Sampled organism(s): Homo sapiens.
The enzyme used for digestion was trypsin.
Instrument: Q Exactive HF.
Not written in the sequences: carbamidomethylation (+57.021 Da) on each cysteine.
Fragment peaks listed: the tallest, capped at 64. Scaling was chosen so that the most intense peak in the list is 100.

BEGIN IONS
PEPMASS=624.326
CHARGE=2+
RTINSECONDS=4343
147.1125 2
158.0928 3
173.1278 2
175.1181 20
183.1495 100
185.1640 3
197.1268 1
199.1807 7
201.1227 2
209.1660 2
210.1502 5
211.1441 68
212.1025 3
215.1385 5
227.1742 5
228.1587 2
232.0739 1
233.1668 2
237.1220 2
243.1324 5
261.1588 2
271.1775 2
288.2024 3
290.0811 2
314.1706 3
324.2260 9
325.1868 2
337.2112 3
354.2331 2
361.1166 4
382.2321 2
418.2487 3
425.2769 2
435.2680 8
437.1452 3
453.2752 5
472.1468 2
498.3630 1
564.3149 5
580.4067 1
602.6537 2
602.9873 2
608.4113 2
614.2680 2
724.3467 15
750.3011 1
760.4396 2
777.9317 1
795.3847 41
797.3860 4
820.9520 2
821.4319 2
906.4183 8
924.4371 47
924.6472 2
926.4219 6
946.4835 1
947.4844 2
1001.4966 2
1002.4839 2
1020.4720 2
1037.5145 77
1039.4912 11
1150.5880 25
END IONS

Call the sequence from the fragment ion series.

Precursor m/z = 624.326, charge = 2+, neutral mass = 1246.637 Da.

Take water plus a proton (19.018) as the start and read the y series from the C-terminus:
y1 175.1181: +156.1003 = R
y2 288.2024: +113.0843 = L/I
y3 435.2680: +147.0656 = F
y4 564.3149: +129.0469 = E
y5 724.3467: +160.0318 = C(+57.02)
y6 795.3847: +71.0380 = A
y7 924.4371: +129.0524 = E
y8 1037.5145: +113.0774 = L/I
y9 1150.5880: +113.0735 = L/I
Step from the last y ion to MH+: 97.06 = P

b series (read from the N-terminus; start 1.007, a proton):
b2 211.1441: +210.1368 = possibly L/I + P (order not shown)
b3 324.2260: +113.0819 = L/I
b4 453.2752: +129.0492 = E

Sequence matched: PLLEACEFLR (theoretical mass 1246.638 Da). Note that the steps do not separate L from I.

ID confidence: almost certain, 99%
Identified fragments: 158.09 is y1-NH3; 175.12 is y1; 183.15 is a2; 199.18 is int(LL-CO); 211.14 is b2; 215.14 is int(LE-CO); 227.17 is int(LL); 232.07 is int(AC); 233.17 is int(FL-CO); 243.13 is int(LE); 261.16 is int(FL); 271.18 is y2-NH3; 288.20 is y2; 290.08 is int(CE); 314.17 is int(LEA); 324.23 is b3; 361.12 is int(EAC); 418.25 is y3-NH3; 425.28 is a4; 435.27 is y3; 453.28 is b4; 564.31 is y4; 724.35 is y5; 795.38 is y6; 906.42 is y7-H2O; 924.44 is y7; 1020.47 is y8-NH3; 1037.51 is y8; 1150.59 is y9